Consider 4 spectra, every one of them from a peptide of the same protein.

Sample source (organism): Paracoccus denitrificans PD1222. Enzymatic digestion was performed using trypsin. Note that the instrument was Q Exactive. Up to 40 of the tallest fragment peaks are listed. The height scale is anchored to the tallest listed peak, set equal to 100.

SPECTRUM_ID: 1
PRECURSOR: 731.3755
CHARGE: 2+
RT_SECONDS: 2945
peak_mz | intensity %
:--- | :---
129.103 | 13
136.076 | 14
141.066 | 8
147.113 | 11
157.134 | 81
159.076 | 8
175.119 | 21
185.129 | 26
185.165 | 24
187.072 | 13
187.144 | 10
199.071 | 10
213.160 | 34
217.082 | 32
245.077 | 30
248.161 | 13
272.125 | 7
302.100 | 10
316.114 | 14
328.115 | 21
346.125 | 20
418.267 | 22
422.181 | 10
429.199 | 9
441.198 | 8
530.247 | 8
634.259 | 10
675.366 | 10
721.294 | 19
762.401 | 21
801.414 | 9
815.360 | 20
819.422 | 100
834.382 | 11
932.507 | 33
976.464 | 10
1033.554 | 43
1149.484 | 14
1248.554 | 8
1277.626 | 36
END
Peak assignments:
  147.113 y1
  248.161 y2
  418.267 y4
  675.366 y7
  762.401 y8
  819.422 y9
  932.507 y10
  1033.554 y11
  1277.626 y13
  185.129 b2
  429.199 b4
  530.247 b5
  129.103 y1-H2O
  801.414 y9-H2O
  157.134 a2
  159.076 int EG-CO
  187.072 int EG
  217.082 int DE-CO
  245.077 int DE
  328.115 int DET-H2O
  346.125 int DET
Rank 1: ALDETLGSGAEGLTK
Probability correct: 99%
Alternatives: none close
Looks chimeric with: LVVADEISPDSC(+57.02)R (2+, m/z 730.86): y1 175.119, b2 213.160, y3 422.181, y5 634.259, y6 721.294, y7 834.382, y10 1149.484, y11 1248.554

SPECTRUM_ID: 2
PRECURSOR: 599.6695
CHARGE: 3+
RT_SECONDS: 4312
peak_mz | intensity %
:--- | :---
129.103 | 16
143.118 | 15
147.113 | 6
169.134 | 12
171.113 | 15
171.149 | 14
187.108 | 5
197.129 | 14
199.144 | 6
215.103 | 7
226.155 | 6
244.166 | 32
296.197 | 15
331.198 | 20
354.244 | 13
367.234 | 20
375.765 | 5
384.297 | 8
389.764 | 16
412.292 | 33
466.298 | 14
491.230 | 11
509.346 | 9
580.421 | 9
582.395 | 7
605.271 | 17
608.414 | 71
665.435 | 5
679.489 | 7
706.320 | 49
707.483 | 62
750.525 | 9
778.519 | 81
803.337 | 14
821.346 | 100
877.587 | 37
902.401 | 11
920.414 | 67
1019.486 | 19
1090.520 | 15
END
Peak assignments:
  147.113 y1
  244.166 y2
  331.198 y3
  491.230 y4
  605.271 y5
  706.320 y6
  821.346 y7
  920.414 y8
  1019.486 y9
  1090.520 y10
  412.292 b4
  509.346 b5
  608.414 b6
  707.483 b7
  354.244 b7++
  778.519 b8
  389.764 b8++
  877.587 b9
  129.103 y1-H2O
  226.155 y2-H2O
  803.337 y7-H2O
  902.401 y8-H2O
  296.197 b6-NH3++
  384.297 a4
  580.421 a6
  679.489 a7
  750.525 a8
  143.118 int LG-CO
  169.134 int PV-CO
  171.113 int LG
  171.149 int VV-CO
  187.108 int VD-CO
  197.129 int PV
  199.144 int VV
  215.103 int VD
  367.234 int GIPV
Rank 1: KLGIPVVAVVDTNC(+57.02)SPK
Probability correct: 99%
Alternatives: none close

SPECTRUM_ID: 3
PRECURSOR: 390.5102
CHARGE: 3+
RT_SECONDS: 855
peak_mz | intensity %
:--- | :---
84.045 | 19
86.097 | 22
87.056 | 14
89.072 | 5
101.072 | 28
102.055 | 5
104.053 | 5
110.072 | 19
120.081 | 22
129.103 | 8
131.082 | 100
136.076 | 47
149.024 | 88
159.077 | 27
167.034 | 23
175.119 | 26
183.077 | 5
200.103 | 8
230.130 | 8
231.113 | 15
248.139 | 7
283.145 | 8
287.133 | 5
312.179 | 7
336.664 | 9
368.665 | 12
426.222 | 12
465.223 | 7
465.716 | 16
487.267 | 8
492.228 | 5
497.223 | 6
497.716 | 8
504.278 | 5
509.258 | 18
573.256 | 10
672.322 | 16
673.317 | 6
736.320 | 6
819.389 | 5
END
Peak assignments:
  175.119 y1
  312.179 y2
  426.222 y3
  573.256 y4
  736.320 y5
  368.665 y5++
  159.077 b2
  287.133 b3
  509.258 y4-CH4SO
  672.322 y5-CH4SO
  336.664 y5-CH4SO++
  819.389 y6-CH4SO
  497.716 y7-NH3++
  131.082 a2
  200.103 int AQ
  84.045 immonium Q-NH3
  87.056 immonium N
  101.072 immonium Q
  104.053 immonium M
  110.072 immonium H
  120.081 immonium F
  136.076 immonium Y
Rank 1: SAQFYM(+15.99)NHR
Probability correct: 99%
Alternatives: none close

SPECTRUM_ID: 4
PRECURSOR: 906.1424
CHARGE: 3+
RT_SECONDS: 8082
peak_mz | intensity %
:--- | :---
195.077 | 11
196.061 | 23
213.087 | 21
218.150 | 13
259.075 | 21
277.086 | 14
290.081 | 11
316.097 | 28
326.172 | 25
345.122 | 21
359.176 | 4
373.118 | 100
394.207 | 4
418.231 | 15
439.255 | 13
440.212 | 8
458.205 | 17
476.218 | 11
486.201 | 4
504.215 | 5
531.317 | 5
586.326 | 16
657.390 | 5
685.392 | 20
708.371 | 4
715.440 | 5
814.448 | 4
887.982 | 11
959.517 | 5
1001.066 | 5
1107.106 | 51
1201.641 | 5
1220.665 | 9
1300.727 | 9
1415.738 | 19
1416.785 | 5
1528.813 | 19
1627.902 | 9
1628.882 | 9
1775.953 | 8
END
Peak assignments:
  218.150 y2
  418.231 y4
  531.317 y5
  715.440 y7
  959.517 y9
  1201.641 y11
  1300.727 y12
  1415.738 y13
  708.371 y13++
  1528.813 y14
  1627.902 y15
  814.448 y15++
  887.982 y16++
  1001.066 y18++
  1107.106 y20++
  1220.665 y23++
  277.086 b2
  504.215 b5
  213.087 b2-CH4SO
  259.075 b2-H2O
  316.097 b3-H2O
  373.118 b4-H2O
  440.212 b5-CH4SO
  486.201 b5-H2O
  476.218 a5
  326.172 int LPD
  439.255 int LPDL
  586.326 int PDLLF
  685.392 int PDLLFV
Rank 1: EM(+15.99)GGLPDLLFVIDVNKEDLAIAEAK
Probability correct: 99%
Alternatives: none close

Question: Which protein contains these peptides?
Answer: Small ribosomal subunit protein uS2 (rpsB, A1B8E9).

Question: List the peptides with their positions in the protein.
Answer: SAQFYMNHR (91-99), ALDETLGSGAEGLTK (120-134), EMGGLPDLLFVIDVNKEDLAIAEAK (156-180), KLGIPVVAVVDTNCSPK (181-197).

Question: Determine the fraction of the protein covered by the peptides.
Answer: 66 of 261 residues (25%).